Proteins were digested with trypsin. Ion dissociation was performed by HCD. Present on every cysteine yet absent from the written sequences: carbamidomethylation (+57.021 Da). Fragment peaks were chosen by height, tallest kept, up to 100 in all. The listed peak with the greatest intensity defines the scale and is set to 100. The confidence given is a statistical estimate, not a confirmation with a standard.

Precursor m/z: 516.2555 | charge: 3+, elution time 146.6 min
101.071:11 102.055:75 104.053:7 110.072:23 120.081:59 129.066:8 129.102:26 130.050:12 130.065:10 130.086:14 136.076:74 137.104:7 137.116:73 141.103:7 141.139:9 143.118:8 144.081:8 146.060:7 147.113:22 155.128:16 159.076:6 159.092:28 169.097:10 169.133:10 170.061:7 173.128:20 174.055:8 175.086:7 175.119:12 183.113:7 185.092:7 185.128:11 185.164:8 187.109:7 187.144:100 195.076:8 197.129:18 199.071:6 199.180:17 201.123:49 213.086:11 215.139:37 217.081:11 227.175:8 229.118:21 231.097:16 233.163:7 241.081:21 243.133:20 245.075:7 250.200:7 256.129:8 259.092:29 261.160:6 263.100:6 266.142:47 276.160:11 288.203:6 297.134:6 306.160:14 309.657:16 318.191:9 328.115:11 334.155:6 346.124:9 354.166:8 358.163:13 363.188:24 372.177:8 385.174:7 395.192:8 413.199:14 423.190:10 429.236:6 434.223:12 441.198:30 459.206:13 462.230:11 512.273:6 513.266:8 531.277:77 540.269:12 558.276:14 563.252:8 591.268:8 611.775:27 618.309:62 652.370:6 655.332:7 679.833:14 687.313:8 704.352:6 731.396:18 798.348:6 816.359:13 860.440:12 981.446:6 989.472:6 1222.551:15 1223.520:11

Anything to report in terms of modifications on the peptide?
The answer is no.

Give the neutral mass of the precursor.
1545.745 Da, found by subtracting 1.00728 from the m/z and multiplying the difference by 3.

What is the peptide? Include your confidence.
EESLVEELSPASEK
Estimated confidence: 0.99

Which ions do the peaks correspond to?
531.277 (y5), 102.055 (a1), 618.309 (y6), 266.142 (y5^2+), 441.198 (b4-18), 259.092 (b2), 129.102 (y1-18), 363.188 (y3), 147.113 (y1), 241.081 (b2-18), 731.396 (y7), 231.097 (a2), 309.657 (y6^2+), 130.086 (y1-17), 558.276 (b5), 358.163 (int VEE), 459.206 (b4), 816.359 (b7), 434.223 (y4), 860.440 (y8), 540.269 (b5-18), 328.115 (b3-18), 346.124 (b3), 687.313 (b6), 256.129 (int SPA), 354.166 (int EEL-18), 513.266 (y5-18), 372.177 (int EEL), 385.174 (int PASE), 429.236 (int ESLV), 798.348 (b7-18), 989.472 (y9)